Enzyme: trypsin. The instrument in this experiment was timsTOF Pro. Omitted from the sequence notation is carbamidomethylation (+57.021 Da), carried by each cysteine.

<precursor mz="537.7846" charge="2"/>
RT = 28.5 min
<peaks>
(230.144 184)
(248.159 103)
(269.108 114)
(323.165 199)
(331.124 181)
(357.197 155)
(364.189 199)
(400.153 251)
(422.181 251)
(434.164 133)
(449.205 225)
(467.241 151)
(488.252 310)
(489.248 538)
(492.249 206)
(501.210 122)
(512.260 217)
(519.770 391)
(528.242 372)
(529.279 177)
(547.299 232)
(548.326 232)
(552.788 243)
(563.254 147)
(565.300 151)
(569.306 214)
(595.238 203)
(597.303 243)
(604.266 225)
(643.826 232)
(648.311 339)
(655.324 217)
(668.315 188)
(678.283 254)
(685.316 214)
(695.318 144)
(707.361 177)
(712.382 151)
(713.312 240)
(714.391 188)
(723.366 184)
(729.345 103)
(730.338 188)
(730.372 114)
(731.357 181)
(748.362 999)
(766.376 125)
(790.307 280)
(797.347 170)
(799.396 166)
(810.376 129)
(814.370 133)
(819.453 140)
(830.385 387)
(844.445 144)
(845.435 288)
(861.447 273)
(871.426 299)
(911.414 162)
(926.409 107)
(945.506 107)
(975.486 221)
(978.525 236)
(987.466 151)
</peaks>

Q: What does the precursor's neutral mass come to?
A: Computed: 1073.555 Da. Method: (m/z − 1.00728) × 2.

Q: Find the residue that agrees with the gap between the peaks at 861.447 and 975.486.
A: Measured gap 114.039 versus residue mass 114.043: a match to asparagine (N).

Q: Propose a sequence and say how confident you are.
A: VNLTHFDTK
Match confidence: almost certain
Not ruled out: -

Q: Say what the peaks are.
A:
* 248.159 = y2
* 488.252 = y8^2
* 492.249 = y4-H2O
* 501.210 = internal-THFD
* 529.279 = p-NH3^2
* 547.299 = b5-H2O
* 565.300 = b5
* 712.382 = b6
* 730.338 = y6-H2O
* 748.362 = y6
* 810.376 = b7-NH3
* 861.447 = y7
* 911.414 = b8-NH3
* 975.486 = y8

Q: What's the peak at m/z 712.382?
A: The ion b6 gives the peak at m/z 712.382; it corresponds to the first 6 residues (VNLTHF), charge 1+.

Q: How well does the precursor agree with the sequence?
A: m/z (calc) = 537.7826; error = +3.8 ppm.

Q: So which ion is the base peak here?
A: Ion y6 is the peak at m/z 748.362: the last 6 residues (THFDTK), charge 1+.